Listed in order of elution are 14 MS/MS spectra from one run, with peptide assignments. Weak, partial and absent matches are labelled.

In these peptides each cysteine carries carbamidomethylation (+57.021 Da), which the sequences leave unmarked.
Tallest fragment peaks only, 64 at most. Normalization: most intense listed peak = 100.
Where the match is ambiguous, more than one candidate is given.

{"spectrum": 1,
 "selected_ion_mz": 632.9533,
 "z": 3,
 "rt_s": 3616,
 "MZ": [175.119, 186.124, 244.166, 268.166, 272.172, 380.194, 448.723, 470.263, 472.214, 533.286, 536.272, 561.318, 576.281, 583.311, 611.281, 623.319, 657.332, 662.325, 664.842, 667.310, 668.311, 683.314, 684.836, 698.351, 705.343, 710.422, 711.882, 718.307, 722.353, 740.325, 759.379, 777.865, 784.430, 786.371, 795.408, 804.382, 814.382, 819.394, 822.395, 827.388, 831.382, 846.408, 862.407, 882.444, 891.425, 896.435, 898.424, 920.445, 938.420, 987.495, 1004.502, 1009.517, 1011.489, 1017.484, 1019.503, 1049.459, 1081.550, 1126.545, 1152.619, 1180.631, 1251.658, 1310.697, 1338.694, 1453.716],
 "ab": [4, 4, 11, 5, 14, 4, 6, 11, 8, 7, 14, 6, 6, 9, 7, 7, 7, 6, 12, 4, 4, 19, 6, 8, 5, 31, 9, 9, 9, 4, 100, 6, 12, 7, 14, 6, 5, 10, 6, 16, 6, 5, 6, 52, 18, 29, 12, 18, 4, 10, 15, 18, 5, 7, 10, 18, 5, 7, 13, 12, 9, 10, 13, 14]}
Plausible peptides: no confident match

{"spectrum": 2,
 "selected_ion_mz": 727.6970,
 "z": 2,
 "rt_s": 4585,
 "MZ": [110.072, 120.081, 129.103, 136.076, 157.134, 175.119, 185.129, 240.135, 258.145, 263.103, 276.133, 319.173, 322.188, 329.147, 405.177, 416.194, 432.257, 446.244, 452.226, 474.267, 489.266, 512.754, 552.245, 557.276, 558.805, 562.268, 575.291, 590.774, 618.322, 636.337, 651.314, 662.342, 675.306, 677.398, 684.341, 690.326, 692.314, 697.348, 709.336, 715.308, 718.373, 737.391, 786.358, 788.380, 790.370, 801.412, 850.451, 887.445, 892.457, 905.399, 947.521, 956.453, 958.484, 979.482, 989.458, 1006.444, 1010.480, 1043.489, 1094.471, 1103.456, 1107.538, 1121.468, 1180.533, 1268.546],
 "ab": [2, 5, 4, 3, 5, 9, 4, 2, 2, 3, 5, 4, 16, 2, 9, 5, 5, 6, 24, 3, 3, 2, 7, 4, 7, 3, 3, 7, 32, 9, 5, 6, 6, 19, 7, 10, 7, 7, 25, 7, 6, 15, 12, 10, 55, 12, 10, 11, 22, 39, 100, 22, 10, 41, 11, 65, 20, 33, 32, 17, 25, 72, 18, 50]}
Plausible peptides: no confident match

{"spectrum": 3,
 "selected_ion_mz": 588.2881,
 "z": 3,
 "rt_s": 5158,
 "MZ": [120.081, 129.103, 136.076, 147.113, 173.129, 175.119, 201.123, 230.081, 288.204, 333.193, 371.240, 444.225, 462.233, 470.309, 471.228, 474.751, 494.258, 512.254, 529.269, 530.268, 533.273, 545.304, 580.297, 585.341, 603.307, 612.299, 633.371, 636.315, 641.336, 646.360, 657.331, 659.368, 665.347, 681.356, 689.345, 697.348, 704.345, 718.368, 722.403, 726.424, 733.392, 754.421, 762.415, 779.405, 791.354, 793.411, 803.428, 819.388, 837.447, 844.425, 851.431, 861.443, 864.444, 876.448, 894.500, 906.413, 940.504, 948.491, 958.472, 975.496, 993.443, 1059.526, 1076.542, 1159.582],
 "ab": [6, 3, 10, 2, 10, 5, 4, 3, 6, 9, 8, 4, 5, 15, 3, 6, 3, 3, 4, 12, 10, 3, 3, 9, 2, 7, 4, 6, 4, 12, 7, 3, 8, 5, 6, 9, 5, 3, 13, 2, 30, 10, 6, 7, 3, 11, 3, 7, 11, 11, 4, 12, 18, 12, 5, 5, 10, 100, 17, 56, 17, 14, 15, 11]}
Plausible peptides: unidentified
Some peaks fit a peptide that may have been co-isolated: SLNQSLAEWK (2+, m/z 588.31): 147.113 is y1+, 201.123 is b2+, 333.193 is y2+, 462.233 is y3+, 533.273 is y4+, 646.360 is y5+, 733.392 is y6+, 861.443 is y7+, 975.496 is y8+

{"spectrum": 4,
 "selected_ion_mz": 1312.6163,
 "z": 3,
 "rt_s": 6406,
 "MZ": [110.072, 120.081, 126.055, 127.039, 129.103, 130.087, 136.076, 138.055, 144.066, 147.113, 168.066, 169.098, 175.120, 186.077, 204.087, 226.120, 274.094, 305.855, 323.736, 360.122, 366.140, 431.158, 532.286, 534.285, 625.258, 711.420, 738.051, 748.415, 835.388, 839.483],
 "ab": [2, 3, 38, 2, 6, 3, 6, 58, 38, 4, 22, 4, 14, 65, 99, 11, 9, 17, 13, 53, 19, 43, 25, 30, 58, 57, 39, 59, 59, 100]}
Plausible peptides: unknown

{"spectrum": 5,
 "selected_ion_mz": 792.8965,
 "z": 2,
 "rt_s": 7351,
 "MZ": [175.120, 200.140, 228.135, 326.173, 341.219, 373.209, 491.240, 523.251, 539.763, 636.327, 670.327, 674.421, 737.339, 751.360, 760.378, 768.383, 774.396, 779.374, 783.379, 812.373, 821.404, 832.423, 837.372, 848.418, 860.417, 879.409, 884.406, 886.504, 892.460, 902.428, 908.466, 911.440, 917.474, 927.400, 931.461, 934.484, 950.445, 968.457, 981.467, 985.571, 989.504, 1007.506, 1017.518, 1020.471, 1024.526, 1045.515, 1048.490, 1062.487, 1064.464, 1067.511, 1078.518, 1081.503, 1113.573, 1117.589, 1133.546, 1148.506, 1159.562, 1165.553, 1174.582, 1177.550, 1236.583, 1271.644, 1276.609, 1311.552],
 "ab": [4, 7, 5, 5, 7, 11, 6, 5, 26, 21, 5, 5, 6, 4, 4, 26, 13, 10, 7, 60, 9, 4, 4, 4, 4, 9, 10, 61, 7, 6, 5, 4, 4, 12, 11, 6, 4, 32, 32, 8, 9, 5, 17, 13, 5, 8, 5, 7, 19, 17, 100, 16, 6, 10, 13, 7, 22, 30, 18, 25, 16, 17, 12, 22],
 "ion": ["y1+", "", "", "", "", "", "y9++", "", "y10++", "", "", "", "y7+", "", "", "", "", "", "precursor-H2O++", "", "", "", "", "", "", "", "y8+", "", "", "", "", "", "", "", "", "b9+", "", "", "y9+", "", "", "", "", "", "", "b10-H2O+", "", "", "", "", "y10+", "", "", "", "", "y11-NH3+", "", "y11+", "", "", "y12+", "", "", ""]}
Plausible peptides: {"LSFASPPFSEASSTR selected as M+1": "90%"}
Mods: none
Order not fixed by the main ion series: L1-F3, E10-T14

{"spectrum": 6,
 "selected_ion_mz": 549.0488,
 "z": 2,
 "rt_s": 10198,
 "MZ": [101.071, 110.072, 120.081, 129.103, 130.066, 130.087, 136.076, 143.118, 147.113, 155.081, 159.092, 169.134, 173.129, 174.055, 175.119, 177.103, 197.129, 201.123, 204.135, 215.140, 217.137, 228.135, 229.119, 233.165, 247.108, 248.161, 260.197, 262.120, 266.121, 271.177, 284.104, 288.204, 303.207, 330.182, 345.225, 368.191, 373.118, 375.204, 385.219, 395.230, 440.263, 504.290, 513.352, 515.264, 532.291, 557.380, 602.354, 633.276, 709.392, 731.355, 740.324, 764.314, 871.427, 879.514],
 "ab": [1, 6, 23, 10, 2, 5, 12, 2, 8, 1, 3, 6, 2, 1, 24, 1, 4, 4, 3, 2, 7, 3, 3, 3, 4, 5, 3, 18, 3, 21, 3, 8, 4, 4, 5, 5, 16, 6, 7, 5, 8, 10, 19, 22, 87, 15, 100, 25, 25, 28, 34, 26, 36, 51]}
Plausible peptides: unidentified

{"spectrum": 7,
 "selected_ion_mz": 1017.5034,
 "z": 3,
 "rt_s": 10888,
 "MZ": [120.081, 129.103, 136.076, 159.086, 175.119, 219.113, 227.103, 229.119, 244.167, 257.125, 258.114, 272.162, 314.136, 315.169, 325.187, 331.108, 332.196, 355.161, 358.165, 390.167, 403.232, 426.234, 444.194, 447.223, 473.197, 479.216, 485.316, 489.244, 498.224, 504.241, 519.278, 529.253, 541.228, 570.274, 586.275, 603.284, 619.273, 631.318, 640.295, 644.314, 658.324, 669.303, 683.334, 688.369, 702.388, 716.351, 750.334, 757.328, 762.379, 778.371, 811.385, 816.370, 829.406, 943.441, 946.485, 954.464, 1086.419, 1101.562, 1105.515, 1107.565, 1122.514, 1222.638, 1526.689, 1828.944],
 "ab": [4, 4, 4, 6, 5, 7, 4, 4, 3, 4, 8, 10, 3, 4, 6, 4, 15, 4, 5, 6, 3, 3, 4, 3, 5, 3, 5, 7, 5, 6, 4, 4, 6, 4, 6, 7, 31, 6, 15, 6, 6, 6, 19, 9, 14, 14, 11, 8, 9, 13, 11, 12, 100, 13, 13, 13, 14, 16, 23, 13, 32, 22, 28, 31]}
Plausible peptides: not identified

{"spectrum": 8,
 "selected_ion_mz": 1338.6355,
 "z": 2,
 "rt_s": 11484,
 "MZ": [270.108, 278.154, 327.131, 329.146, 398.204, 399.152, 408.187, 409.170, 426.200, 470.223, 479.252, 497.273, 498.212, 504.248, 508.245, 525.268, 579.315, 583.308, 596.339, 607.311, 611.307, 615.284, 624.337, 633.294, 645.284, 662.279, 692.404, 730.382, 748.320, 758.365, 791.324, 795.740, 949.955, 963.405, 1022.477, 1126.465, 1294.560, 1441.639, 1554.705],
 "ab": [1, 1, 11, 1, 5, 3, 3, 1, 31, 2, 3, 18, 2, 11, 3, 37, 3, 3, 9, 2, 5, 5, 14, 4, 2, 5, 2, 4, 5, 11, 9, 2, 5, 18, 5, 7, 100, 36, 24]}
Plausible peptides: not identified
Some peaks fit a peptide that may have been co-isolated: VPNDVVPGDEVLFPAYSQDEPEMK (2+, m/z 1338.14): 278.154 is y2+, 426.200 is b4+, 504.248 is y4+, 525.268 is b5+, 624.337 is b6+, 633.294 is y5+, 748.320 is y6+, 963.405 is y8+, 1022.477 is b10+, 1126.465 is y9+, 1294.560 is y11+, 1441.639 is y12+, 1554.705 is y13+

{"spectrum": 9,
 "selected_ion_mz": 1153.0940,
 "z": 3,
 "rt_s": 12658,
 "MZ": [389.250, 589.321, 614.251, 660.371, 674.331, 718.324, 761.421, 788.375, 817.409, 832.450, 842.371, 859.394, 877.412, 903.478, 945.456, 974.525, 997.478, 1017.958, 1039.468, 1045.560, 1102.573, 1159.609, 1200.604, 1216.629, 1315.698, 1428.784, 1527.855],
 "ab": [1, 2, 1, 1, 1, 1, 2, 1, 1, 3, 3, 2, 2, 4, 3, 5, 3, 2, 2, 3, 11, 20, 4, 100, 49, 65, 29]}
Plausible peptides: none found
Some peaks fit a peptide that may have been co-isolated: GQNTETFVLVGGGAAAATAAETLR (2+, m/z 1153.09): 389.250 is y3+, 660.371 is y6+, 832.450 is y8+, 974.525 is y10+, 1045.560 is y11+, 1159.609 is y13+, 1216.629 is y14+, 1315.698 is y15+, 1428.784 is y16+, 1527.855 is y17+

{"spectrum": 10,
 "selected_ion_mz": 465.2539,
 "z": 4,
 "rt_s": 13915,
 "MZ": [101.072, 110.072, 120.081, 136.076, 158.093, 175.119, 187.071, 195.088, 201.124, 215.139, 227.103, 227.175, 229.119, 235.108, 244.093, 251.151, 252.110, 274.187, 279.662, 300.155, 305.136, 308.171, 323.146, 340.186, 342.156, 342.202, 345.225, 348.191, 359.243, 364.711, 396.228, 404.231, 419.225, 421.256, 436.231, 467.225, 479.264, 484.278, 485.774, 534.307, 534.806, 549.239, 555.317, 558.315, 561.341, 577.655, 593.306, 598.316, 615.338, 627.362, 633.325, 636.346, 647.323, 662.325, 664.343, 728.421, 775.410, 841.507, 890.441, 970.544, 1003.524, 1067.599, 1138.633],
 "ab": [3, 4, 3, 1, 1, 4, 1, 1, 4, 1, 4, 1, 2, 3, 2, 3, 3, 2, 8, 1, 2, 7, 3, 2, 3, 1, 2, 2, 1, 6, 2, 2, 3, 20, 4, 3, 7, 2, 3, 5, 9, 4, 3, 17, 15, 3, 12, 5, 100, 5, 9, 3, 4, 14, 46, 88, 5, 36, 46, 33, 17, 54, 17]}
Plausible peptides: not identified

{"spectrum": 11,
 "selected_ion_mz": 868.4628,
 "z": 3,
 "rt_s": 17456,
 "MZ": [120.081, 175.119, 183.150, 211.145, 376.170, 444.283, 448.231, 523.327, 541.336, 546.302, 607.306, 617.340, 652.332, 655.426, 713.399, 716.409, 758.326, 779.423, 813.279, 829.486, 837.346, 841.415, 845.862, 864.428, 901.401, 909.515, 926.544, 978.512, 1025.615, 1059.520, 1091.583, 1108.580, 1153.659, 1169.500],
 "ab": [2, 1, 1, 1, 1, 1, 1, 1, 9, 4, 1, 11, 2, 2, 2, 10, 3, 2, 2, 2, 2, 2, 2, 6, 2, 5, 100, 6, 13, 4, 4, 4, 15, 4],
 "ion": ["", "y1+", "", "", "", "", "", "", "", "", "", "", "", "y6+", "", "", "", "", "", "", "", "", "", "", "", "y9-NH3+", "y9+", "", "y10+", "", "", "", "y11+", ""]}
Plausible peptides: {"YRPRDYTVNLDGQVAEAGVKPVR": "60%", "YSIGGLSPFSEYAFRVLAVNSIGR": "10%"}
The fragments do not clearly separate these candidates.

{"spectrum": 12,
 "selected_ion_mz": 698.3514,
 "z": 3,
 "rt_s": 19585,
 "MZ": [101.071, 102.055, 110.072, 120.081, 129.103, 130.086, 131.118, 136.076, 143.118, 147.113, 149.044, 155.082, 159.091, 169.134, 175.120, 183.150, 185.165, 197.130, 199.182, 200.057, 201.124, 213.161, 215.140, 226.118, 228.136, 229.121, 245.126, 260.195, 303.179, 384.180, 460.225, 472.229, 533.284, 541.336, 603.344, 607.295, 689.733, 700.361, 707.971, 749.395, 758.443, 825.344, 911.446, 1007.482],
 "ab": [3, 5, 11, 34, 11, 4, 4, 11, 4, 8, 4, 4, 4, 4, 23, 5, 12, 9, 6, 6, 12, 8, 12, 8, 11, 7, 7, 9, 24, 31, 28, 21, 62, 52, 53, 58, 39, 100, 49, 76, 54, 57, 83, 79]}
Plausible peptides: unidentified

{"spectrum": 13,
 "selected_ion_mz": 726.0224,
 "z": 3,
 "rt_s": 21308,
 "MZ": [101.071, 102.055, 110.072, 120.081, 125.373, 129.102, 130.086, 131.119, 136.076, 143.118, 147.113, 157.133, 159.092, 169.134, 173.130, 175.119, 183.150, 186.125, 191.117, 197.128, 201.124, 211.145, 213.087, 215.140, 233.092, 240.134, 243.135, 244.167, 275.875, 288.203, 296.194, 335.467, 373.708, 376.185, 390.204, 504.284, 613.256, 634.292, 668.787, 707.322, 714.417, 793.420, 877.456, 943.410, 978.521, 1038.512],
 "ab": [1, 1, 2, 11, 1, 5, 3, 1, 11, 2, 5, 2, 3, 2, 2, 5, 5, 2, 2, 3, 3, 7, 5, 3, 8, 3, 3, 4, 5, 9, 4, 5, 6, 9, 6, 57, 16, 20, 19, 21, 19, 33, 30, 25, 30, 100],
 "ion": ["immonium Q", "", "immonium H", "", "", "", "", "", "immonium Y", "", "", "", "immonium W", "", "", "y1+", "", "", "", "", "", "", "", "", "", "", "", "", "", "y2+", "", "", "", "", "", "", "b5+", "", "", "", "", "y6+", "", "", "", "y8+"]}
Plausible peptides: {"HSAMWLAQNVMNYLNDLR": "50%"}

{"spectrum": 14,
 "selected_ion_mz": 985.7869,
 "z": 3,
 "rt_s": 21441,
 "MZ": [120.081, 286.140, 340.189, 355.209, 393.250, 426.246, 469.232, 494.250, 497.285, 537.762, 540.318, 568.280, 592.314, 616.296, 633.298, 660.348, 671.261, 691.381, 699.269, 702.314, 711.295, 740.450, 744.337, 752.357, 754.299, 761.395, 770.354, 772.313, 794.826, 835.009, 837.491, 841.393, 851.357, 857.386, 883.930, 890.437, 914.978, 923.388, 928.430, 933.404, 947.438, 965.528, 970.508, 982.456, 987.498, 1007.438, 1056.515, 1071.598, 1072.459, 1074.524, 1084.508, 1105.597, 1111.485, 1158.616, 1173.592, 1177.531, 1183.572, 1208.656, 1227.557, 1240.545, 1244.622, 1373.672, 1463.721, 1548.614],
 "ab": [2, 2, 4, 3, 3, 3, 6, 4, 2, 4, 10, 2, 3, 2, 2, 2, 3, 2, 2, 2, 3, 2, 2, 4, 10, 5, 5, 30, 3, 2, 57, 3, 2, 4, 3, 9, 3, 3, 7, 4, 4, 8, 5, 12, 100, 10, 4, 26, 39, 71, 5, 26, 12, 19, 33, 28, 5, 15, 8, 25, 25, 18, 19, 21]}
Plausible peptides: unknown
Some peaks fit a peptide that may have been co-isolated: EGVFYGQCSELCGALHGFMPIVIEAVSPETYAAHAK (4+, m/z 985.47): 286.140 is b3+, 355.209 is y3+, 426.246 is y4+, 497.285 is y5+, 660.348 is y6+, 761.395 is y7+, 890.437 is y8+, 1074.524 is y10+, 1173.592 is y11+, 1244.622 is y12+, 1373.672 is y13+

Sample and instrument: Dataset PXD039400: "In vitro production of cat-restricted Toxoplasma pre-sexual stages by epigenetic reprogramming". The study covers Homo sapiens and Toxoplasma gondii RH. Sample details: strain: RH AP2XII-1 mAID / AP2XI-2 mAID; material: infected human foreskin fibroblast cells; genotype: AP2XII-1 and AP2XI-2 conditional double knockdown (auxin-inducible degron); treatment: indole-3-acetic acid (AP2 depletion); time: 48 h; medium: DMEM with 10% fetal bovine serum. The digesting enzyme was trypsin. Spectrometer: Q Exactive HF.